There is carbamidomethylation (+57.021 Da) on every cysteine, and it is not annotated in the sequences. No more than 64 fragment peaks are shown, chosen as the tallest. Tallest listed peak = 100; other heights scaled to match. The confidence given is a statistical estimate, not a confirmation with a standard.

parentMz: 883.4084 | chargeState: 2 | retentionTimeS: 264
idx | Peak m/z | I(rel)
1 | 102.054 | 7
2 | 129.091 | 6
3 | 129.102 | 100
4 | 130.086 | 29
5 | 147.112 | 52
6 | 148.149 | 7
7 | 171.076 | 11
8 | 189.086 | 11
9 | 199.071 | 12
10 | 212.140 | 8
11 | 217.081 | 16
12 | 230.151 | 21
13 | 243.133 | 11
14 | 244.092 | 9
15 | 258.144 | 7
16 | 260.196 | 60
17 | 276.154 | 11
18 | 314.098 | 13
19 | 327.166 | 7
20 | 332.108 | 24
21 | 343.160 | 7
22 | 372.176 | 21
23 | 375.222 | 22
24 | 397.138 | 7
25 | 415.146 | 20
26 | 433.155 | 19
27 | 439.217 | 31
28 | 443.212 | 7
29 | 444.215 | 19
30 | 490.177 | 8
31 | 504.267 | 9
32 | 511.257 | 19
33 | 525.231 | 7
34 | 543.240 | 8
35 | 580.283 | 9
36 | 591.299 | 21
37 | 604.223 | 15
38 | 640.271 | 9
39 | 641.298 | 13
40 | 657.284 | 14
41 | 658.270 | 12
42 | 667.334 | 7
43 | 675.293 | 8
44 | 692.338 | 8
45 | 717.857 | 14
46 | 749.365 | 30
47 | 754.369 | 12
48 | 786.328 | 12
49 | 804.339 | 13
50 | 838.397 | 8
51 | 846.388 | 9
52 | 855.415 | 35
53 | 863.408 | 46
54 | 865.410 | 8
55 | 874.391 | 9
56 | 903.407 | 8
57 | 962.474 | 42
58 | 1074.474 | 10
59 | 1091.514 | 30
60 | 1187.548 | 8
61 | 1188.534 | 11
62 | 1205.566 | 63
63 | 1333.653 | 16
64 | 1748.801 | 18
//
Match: ESDTKNEVNGTSEDIK
ID confidence: firm, 99%
Mods: none
Molecular formula: C70H116N20O33
Calculated monoisotopic mass: 1764.8014 Da
Mass error: +0.5 ppm
Explained intensity: 73%
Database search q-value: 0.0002
Neutral mass: 1764.802 Da
Residues whose order the peaks leave open: E1-S2
Annotated peaks: a1 = 102.054 | y1-H2O = 129.102 | y1-NH3 = 130.086 | y1 = 147.112 | a2 = 189.086 | b2-H2O = 199.071 | int(TK-H2O) = 212.140 | b2 = 217.081 | int(TK) = 230.151 | int(NE) = 244.092 | y2 = 260.196 | b3-H2O = 314.098 | b3 = 332.108 | int(NEV) = 343.160 | y3 = 375.222 | b4-H2O = 415.146 | b4 = 433.155 | y4 = 504.267 | b5-H2O = 543.240 | y5 = 591.299 | b6-H2O = 657.284 | b6-NH3 = 658.270 | y12(2+) = 667.334 | b6 = 675.293 | y6 = 692.338 | y13(2+) = 717.857 | y7 = 749.365 | b7-H2O = 786.328 | b7 = 804.339 | y8-NH3 = 846.388 | y8 = 863.408 | p-H2O(2+) = 874.391 | b8 = 903.407 | y9 = 962.474 | b10 = 1074.474 | y10 = 1091.514 | y11-H2O = 1187.548 | y11-NH3 = 1188.534 | y11 = 1205.566 | y12 = 1333.653

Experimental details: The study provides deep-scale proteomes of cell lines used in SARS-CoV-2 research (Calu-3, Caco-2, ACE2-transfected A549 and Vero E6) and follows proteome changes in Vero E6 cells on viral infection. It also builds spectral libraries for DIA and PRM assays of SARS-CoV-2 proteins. Peptides were produced with trypsin as the protease. Acquisition was done on Orbitrap Fusion Lumos.